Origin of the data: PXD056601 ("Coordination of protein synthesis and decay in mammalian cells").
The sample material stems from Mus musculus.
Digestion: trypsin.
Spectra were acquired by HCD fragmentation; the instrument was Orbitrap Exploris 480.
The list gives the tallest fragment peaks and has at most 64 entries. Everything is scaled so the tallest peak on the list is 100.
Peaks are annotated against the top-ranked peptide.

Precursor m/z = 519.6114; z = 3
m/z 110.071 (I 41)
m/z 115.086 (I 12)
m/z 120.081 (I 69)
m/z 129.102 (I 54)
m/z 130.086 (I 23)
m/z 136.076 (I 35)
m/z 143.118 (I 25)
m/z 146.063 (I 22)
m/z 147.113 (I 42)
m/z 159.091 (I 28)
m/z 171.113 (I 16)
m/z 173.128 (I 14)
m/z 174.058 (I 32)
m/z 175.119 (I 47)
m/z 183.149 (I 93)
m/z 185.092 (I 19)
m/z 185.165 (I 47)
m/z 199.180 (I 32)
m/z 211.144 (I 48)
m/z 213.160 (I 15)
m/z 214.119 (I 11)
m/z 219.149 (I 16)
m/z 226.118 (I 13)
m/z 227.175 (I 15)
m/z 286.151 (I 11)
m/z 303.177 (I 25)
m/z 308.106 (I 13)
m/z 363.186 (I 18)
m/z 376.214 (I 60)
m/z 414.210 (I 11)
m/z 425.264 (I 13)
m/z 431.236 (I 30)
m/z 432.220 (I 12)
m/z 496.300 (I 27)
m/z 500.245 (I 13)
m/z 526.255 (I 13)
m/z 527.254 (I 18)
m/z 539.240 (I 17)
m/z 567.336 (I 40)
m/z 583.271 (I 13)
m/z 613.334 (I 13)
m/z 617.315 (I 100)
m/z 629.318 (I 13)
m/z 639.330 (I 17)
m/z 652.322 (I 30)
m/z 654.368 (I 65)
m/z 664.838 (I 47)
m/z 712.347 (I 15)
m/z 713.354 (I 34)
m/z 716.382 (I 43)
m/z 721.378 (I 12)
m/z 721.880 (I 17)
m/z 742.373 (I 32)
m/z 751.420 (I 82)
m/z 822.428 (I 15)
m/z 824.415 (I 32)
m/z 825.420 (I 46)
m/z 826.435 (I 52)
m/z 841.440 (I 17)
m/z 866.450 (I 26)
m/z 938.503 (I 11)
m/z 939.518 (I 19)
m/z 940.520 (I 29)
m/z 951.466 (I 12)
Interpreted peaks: 617.315 -> y4; 175.119 -> y1; 716.382 -> y5; 742.373 -> b6; 824.415 -> b7-NH3; 431.236 -> y3; 159.091 -> imm(W); 303.177 -> y2; 841.440 -> b7; 500.245 -> b4; 226.118 -> b2-NH3; 613.334 -> b5; 414.210 -> y3-NH3; 286.151 -> y2-NH3
Call: KNQELEVVWQQR (confident)
Modifications: none; Molecular formula: C68H109N21O21; Calculated monoisotopic mass: 1555.8107 Da; Explained intensity: 22%; Backbone bonds with an ion: 8 of 11; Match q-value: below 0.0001; Taxon: Mus musculus; Precursor neutral mass: 1555.812 Da